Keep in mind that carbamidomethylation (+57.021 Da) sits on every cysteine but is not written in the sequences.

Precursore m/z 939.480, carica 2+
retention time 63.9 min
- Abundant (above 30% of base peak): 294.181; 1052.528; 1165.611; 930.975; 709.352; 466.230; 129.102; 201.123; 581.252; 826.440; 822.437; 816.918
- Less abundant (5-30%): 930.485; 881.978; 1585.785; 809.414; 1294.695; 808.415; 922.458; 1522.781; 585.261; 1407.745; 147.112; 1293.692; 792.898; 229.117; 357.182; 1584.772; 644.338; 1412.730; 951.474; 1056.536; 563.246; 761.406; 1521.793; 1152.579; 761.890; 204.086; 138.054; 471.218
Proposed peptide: DLQNNKITEIKDGDFK
Confidence in the match: 99%
Modified residues: none
Calculated mass: 1876.9531 Da
Share of listed intensity explained: 90%
Bonds covered: 14 of 15
Protein match: Decorin (DCN, P07585)
Position in protein: 87-102
Taxon: Homo sapiens
Residues the ladder does not order: G13-D14
Fragment annotation: 129.102: y(1)-H2O, 147.112: y(1), 201.123: a(2), 229.117: b(2), 294.181: y(2), 357.182: b(3), 466.230: y(4), 471.218: b(4), 563.246: y(5)-H2O, 581.252: y(5), 585.261: b(5), 709.352: y(6), 761.406: y(13)++, 792.898: b(14)++, 809.414: b(7)-NH3, 816.918: y(14)-NH3++, 822.437: y(7), 826.440: b(7), 881.978: y(15)++, 930.485: p-H2O++, 930.975: p-NH3++, 951.474: y(8), 1052.528: y(9), 1056.536: b(9), 1152.579: b(10)-NH3, 1165.611: y(10), 1293.692: y(11), 1294.695: y(11) 13C, 1407.745: y(12), 1412.730: b(12), 1521.793: y(13), 1584.772: b(14), 1585.785: b(14) 13C

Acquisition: Biological source: Homo sapiens. How were the ions fragmented? By HCD.